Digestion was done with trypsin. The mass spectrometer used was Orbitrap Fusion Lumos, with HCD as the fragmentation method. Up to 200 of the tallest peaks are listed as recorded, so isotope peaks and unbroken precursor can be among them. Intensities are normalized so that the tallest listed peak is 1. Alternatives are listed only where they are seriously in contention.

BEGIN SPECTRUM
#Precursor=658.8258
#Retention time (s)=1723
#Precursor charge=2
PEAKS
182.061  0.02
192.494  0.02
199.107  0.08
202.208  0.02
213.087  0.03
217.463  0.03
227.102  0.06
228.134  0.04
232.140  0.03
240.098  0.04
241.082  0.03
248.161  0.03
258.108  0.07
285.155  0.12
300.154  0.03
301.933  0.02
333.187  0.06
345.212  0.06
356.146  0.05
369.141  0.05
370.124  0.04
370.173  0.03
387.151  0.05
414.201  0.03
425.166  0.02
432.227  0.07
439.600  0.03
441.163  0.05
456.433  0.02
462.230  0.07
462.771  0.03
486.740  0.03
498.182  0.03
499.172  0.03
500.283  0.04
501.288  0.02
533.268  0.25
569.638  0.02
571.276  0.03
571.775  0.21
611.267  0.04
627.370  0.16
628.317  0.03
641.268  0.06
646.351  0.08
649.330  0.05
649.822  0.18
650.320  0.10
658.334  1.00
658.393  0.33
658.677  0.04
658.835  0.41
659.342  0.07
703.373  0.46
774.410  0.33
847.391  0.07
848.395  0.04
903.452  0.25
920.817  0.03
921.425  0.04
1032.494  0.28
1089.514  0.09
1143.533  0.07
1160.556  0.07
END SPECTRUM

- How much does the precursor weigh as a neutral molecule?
  1315.637 Da, which is the difference m/z − 1.00728 multiplied by 2.

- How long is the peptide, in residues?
  The peptide has 13 residues.

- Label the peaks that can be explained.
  {"228.134": "internal-VQ", "232.140": "y2", "240.098": "internal-QE-H2O", "258.108": "internal-QE", "285.155": "b3", "333.187": "y3", "369.141": "internal-QEE-H2O", "387.151": "internal-QEE", "414.201": "b4", "462.230": "y4", "533.268": "y5", "571.775": "y11-H2O(2+)", "646.351": "y6", "649.822": "parent-H2O(2+)", "650.320": "parent-H2O(2+) 13C", "703.373": "y7", "774.410": "y8", "903.452": "y9", "1032.494": "y10", "1143.533": "y11-NH3", "1160.556": "y11"}

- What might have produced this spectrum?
  GVQEEAGLAETGR
Probability: 0.99

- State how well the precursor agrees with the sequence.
  The calculated m/z equals 658.8257; accordingly, the error equals +0.2 ppm.